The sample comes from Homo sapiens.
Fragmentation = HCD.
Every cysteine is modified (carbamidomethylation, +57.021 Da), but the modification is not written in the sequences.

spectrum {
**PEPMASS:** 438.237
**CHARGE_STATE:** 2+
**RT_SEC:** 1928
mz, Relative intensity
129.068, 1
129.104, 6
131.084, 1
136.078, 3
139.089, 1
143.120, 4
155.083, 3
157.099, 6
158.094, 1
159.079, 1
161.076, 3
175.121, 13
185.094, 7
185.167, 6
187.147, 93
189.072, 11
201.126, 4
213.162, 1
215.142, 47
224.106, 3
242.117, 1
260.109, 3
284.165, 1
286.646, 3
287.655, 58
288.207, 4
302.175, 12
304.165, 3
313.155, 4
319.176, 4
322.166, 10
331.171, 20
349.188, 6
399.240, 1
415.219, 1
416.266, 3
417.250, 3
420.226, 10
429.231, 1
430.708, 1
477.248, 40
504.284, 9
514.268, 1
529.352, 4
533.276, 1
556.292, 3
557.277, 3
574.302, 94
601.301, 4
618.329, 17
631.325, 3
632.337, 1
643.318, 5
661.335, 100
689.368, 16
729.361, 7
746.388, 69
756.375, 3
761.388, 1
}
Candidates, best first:
1. TLSPGASSR | 99%
Elemental formula: C35H62N12O14; Matched intensity: 73%; Protein match: Testis-expressed protein 264 (TEX264, Q9Y6I9); Observed mass: 874.459 Da
Annotated peaks:
* 661.335 = y7
* 574.302 = y6
* 187.147 = a2
* 287.655 = y6^2
* 215.142 = b2
* 477.248 = y5
* 331.171 = y7^2
* 175.121 = y1
* 302.175 = b3
* 420.226 = y4
* 322.166 = y7-H2O^2
* 185.094 = internal-SP
* 157.099 = internal-SP-CO
* 349.188 = y3
* 643.318 = y7-H2O
* 201.126 = internal-LS
* 313.155 = internal-SPGA
* 224.106 = internal-SPG-H2O
* 557.277 = y6-NH3
* 556.292 = y6-H2O
* 155.083 = internal-PG
* 158.094 = y1-NH3
* 159.079 = internal-AS
* 131.084 = internal-AS-CO
* 242.117 = internal-SPG
* 429.231 = p-H2O^2
* 284.165 = b3-H2O
* 129.068 = internal-GA